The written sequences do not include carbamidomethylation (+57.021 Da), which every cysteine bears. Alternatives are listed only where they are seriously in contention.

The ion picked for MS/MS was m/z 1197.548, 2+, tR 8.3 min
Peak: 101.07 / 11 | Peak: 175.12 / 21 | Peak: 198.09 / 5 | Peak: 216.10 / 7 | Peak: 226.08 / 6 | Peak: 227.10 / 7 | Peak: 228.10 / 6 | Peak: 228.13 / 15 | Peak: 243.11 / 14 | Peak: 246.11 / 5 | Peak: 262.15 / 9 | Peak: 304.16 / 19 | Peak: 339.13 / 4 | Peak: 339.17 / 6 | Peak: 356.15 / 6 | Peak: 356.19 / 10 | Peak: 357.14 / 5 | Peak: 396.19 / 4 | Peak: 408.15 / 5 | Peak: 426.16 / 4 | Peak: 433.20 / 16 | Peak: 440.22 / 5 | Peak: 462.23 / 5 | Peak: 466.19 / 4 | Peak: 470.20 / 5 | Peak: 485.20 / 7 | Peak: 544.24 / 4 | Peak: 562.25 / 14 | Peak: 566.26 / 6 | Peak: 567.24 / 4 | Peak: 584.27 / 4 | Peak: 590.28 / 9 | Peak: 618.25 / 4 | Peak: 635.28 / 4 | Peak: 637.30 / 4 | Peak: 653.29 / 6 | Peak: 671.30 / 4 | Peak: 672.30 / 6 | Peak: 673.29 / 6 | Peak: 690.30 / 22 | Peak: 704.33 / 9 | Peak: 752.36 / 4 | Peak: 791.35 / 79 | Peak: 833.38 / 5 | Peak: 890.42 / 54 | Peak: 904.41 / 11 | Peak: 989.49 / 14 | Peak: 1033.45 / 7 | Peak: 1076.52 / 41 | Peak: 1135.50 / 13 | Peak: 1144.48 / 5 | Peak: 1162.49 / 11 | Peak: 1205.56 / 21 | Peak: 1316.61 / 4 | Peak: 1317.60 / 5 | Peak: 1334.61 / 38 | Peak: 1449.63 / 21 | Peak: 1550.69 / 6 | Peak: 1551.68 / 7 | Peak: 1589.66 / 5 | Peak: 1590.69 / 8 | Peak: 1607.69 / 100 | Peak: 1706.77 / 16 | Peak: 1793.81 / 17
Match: LNQSGTSVGTDEESVVTQEEER [99%]
Modified residues: none
Chemical formula: C95H156N28O44
Calculated monoisotopic mass: 2393.0830 Da
Share of listed intensity explained: 77%
Bond coverage: 18 of 21
Neutral mass: 2393.081 Da
Residues whose order the peaks leave open: L1-N2, S4-T6
What each peak is:
Peak: 101.07 / 11 (imm(Q)) | Peak: 175.12 / 21 (y1) | Peak: 198.09 / 5 (int(QS-H2O)) | Peak: 216.10 / 7 (int(QS)) | Peak: 226.08 / 6 (?) | Peak: 227.10 / 7 (?) | Peak: 228.10 / 6 (int(SGT-H2O)) | Peak: 228.13 / 15 (b2) | Peak: 243.11 / 14 (int(NQ)) | Peak: 246.11 / 5 (int(SGT)) | Peak: 262.15 / 9 (?) | Peak: 304.16 / 19 (y2) | Peak: 339.13 / 4 (?) | Peak: 339.17 / 6 (b3-NH3) | Peak: 356.15 / 6 (?) | Peak: 356.19 / 10 (b3) | Peak: 357.14 / 5 (?) | Peak: 396.19 / 4 (?) | Peak: 408.15 / 5 (?) | Peak: 426.16 / 4 (?) | Peak: 433.20 / 16 (y3) | Peak: 440.22 / 5 (?) | Peak: 462.23 / 5 (?) | Peak: 466.19 / 4 (?) | Peak: 470.20 / 5 (?) | Peak: 485.20 / 7 (?) | Peak: 544.24 / 4 (y4-H2O) | Peak: 562.25 / 14 (y4) | Peak: 566.26 / 6 (?) | Peak: 567.24 / 4 (?) | Peak: 584.27 / 4 (b6-NH3) | Peak: 590.28 / 9 (?) | Peak: 618.25 / 4 (?) | Peak: 635.28 / 4 (?) | Peak: 637.30 / 4 (?) | Peak: 653.29 / 6 (?) | Peak: 671.30 / 4 (b7-NH3) | Peak: 672.30 / 6 (y5-H2O) | Peak: 673.29 / 6 (y5-NH3) | Peak: 690.30 / 22 (y5) | Peak: 704.33 / 9 (?) | Peak: 752.36 / 4 (?) | Peak: 791.35 / 79 (y6) | Peak: 833.38 / 5 (?) | Peak: 890.42 / 54 (y7) | Peak: 904.41 / 11 (?) | Peak: 989.49 / 14 (y8) | Peak: 1033.45 / 7 (?) | Peak: 1076.52 / 41 (y9) | Peak: 1135.50 / 13 (?) | Peak: 1144.48 / 5 (?) | Peak: 1162.49 / 11 (?) | Peak: 1205.56 / 21 (y10) | Peak: 1316.61 / 4 (y11-H2O) | Peak: 1317.60 / 5 (y11-NH3) | Peak: 1334.61 / 38 (y11) | Peak: 1449.63 / 21 (y12) | Peak: 1550.69 / 6 (y13) | Peak: 1551.68 / 7 (?) | Peak: 1589.66 / 5 (y14-H2O) | Peak: 1590.69 / 8 (y14-NH3) | Peak: 1607.69 / 100 (y14) | Peak: 1706.77 / 16 (y15) | Peak: 1793.81 / 17 (y16)

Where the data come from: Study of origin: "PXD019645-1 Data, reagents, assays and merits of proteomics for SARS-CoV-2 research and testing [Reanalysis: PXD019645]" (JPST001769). Proteolysis: trypsin. Note that the instrument was Orbitrap Fusion Lumos.